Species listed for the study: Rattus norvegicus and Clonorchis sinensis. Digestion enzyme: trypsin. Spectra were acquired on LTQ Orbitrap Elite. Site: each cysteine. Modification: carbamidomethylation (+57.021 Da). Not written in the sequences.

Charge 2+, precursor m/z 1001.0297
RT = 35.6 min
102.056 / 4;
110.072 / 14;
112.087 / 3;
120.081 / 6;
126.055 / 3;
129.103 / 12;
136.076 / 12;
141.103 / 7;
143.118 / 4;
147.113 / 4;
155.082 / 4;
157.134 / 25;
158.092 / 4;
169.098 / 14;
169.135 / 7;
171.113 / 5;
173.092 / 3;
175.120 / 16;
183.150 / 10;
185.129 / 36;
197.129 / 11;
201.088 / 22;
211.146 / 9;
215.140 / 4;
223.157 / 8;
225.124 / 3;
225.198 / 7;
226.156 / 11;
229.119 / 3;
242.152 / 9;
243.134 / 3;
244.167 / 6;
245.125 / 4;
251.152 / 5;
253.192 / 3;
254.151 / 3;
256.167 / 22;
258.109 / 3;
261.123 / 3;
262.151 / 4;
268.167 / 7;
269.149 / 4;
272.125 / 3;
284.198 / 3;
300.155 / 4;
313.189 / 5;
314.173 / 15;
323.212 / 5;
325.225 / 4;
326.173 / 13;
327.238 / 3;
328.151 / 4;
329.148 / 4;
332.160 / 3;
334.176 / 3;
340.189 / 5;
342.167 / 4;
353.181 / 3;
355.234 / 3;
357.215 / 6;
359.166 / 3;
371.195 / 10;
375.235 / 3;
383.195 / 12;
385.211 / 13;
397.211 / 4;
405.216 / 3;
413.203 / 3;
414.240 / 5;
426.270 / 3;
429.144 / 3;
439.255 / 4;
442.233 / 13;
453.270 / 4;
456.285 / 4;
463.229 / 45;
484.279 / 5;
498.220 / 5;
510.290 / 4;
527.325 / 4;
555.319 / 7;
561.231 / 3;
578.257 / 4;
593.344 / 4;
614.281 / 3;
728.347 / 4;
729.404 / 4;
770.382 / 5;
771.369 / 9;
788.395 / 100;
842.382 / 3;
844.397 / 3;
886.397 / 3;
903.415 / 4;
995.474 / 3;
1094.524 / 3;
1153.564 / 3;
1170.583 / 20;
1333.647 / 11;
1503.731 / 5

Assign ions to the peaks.
y1 +R 175.120; y2 +S 262.151; y4 +SN 463.229; y5 +D 578.257; y7 +PL 788.395; y8 +D 903.415; y11 +PAV 1170.583; y12 +Y 1333.647; b2 +AI 185.129; b3 +A 256.167; b4 +E 385.211; b6 +LG 555.319; y1-NH3 158.092; y2-NH3 245.125; y3-NH3 359.166; y5-NH3 561.231; y7-H2O 770.382; y7-NH3 771.369; y8-NH3 886.397; y11-NH3 1153.564; a2 157.134; a4 357.215; a6 527.325; int. PA-CO 141.103; int. LG-CO 143.118; int. PA 169.098; int. LG 171.113; int. AE-CO 173.092; int. PL-CO 183.150; int. AE 201.088; int. PL 211.146; int. EL-CO 215.140; int. EL-H2O 225.124; int. LD 229.119; int. EL 243.134; int. YP 261.123; int. PAV 268.167; int. LGI 284.198; int. ELG 300.155; int. IAE 314.173; int. DPL 326.173; int. YPA 332.160; int. GIY 334.176; int. AELG 371.195; int. PAVD 383.195; int. PLDS 413.203; int. PLDSNS 614.281; immonium E 102.056; immonium R-NH3 112.087; immonium Y 136.076

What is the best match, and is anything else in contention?
AIAELGIYPAVDPLDSNSR, very high

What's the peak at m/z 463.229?
The annotation at m/z 463.229 is y4, which stands for the last 4 residues (SNSR), charge 1+.

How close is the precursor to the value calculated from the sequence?
Calc. m/z 1001.0180, error +11.7 ppm.